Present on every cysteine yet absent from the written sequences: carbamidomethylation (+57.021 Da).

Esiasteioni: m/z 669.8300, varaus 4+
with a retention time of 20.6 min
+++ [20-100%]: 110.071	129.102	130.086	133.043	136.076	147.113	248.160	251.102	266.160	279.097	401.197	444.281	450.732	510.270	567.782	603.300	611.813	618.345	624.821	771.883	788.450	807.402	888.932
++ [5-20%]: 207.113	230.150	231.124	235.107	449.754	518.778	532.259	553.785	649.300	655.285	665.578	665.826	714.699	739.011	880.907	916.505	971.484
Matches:
#1 DYEKHKVYACEVTHQGLSSPVTK | confident, 99%
Molecular formula: C117H182N32O38S; Calculated monoisotopic mass: 2675.3014 Da; Precursor mass error: -3.9 ppm; Share of listed intensity explained: 80%; Cleavages seen: 13 of 22; Neutral mass: 2675.291 Da
Ion assignments:
- 110.071: imm. H
- 129.102: y1-18
- 130.086: y1-17
- 133.043: imm. C(cam)
- 136.076: imm. Y
- 147.113: y1
- 207.113: YA-28 internal
- 230.150: y2-18
- 235.107: YA internal
- 248.160: y2
- 251.102: a2
- 266.160: y5(2+)
- 279.097: b2
- 401.197: b6(2+)
- 444.281: y4
- 449.754: y9-18(2+)
- 450.732: b7(2+)
- 518.778: y10-17(2+)
- 532.259: b8(2+)
- 567.782: b9(2+)
- 618.345: y6
- 649.300: b16(3+)
- 655.285: b5-18
- 665.578: precursor-17(4+)
- 665.826: precursor-17(4+) M+1
- 771.883: y14(2+)
- 788.450: y8
- 807.402: y15(2+)
- 880.907: b14(2+)
- 888.932: y16(2+)
- 916.505: y9

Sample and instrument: In terms of species, the sample is from Homo sapiens. Sample details: material: urine; clinical group: healthy; extract: protein fraction (ultrafiltration retentate, digested); fraction: fraction 7-9; method: LC-MS/MS, Q Exactive. Fragmentation: HCD.